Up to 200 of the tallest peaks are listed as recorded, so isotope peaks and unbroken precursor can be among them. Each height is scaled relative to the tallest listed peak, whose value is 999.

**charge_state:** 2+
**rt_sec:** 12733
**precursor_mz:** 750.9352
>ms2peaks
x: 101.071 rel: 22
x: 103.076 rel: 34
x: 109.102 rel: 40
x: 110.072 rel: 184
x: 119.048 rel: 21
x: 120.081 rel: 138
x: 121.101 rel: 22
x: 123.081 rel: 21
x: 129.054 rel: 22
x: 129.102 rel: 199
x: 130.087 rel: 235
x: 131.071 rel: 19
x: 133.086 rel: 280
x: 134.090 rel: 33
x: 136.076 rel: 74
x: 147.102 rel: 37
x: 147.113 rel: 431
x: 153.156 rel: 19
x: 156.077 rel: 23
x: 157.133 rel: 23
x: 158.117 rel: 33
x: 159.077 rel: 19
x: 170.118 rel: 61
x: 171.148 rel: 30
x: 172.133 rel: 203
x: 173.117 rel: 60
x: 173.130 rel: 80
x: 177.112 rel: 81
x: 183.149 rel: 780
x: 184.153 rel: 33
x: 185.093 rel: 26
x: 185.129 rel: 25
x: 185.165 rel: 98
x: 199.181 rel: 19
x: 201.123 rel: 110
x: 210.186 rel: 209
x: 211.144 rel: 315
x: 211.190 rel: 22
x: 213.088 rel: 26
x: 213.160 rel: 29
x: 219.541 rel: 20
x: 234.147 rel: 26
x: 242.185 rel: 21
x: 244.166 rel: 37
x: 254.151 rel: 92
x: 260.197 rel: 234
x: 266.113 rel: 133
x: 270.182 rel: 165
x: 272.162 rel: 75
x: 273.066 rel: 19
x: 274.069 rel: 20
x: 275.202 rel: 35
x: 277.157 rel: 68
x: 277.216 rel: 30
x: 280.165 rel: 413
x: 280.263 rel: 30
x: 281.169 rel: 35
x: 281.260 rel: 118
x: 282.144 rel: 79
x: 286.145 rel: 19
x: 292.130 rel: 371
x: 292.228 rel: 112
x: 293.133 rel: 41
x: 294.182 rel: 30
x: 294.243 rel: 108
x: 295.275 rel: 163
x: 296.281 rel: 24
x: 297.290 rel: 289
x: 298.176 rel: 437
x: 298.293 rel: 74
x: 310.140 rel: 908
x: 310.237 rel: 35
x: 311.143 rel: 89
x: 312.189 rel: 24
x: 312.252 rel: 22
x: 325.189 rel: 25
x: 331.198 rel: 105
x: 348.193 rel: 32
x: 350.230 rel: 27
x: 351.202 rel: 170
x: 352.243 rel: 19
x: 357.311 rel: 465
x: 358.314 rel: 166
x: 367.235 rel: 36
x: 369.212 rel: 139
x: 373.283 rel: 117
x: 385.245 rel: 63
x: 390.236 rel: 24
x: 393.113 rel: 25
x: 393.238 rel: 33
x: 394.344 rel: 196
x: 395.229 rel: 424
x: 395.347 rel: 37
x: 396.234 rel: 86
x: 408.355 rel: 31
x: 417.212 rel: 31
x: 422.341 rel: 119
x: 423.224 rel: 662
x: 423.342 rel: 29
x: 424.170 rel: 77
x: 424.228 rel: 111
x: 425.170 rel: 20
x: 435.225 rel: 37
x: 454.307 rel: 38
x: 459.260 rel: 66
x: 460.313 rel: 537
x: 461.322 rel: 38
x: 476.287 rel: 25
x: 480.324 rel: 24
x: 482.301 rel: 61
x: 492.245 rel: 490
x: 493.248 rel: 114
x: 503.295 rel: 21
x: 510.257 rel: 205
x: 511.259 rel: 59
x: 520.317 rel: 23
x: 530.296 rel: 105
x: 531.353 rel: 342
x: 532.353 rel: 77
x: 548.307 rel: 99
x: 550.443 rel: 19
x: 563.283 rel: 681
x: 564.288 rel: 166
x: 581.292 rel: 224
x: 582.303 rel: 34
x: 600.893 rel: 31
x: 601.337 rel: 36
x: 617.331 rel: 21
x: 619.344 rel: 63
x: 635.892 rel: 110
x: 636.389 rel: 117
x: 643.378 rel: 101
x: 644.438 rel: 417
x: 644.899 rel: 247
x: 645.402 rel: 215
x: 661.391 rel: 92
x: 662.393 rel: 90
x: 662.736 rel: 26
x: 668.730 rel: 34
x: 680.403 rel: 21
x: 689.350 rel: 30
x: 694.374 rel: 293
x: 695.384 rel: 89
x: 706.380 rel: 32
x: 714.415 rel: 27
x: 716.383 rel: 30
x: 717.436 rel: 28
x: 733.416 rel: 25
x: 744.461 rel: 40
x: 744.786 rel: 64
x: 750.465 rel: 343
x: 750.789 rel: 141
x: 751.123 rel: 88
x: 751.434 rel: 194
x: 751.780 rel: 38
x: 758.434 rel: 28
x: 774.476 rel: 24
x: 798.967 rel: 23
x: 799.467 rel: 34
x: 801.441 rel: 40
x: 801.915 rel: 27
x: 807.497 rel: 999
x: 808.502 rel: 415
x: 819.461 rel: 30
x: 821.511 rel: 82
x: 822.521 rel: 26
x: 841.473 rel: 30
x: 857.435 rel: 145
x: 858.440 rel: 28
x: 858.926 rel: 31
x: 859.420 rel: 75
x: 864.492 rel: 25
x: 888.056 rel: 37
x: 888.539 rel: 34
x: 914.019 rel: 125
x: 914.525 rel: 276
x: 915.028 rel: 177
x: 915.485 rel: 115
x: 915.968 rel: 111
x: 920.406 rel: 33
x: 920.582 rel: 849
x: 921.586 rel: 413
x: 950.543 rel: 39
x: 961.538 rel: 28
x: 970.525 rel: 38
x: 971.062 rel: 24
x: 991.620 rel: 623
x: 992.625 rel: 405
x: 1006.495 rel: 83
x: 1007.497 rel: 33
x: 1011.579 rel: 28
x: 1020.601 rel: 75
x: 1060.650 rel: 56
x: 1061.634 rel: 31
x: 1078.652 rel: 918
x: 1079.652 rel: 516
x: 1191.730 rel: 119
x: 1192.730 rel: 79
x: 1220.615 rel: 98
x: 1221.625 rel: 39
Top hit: [-17.0265]-QTPLSALYLASLIK
Reliability: 0.99
Alternative assignments: none
Modified residues: cyclisation to pyroglutamate on the N-terminus | Chemical formula: C71H117N15O20 | Error: -2.7 ppm | Intensity explained: 66% | Bond coverage: 12 of 13 | Precursor neutral mass: 1499.856 Da
Ion assignments:
ion	m/z
y7	807.497
y10	1078.652
b3	310.140
y8	920.582
internal-PL-CO	183.149
b6-H2O	563.283
b4	423.224
y9	991.620
y4	460.313
y10 13C	1079.652
b5-H2O	492.245
internal-PLS	298.176
y1	147.113
a4	395.229
y6	644.438
y7 13C	808.502
y8 13C	921.586
internal-PLS-H2O	280.165
y9 13C	992.625
b3-H2O	292.130
y5	531.353
internal-PL	211.144
b7	694.374
y12++	644.899
y1-NH3	130.087
y2	260.197
b6	581.292
y12++ 13C	645.402
b5	510.257
y1-H2O	129.102
b6-H2O 13C	564.288
b8	857.435
internal-PLSA	369.212
y11	1191.730
y3	373.283
y12-NH3++	636.389
b5-H2O 13C	493.248
b4 13C	424.228
y12-H2O++	635.892
internal-LS	201.123
internal-LSA-H2O	254.151
b3 13C	311.143
a4 13C	396.234
internal-LS-CO	173.130
a3	282.144
y11 13C	1192.730
y5 13C	532.353
internal-LSA	272.162
immonium Y	136.076
internal-LY	277.157
internal-LSAL	385.245
internal-PLSAL	482.301
b5 13C	511.259
y10-H2O	1060.650
b3-H2O 13C	293.133
b9	970.525
internal-SALY	435.225
internal-PLS-H2O 13C	281.169
internal-PL-CO 13C	184.153
internal-ALY	348.193
y10-NH3	1061.634
internal-TPL-H2O	294.182
b8 13C	858.440
a2	185.093
b2	213.088
internal-AL	185.129
internal-LYL	390.236
internal-TPL	312.189
internal-AL-CO	157.133
immonium Q	101.071
y2-H2O	242.185
internal-SA	159.077

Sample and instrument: Taxon: Homo sapiens. Fragmentation was done with HCD.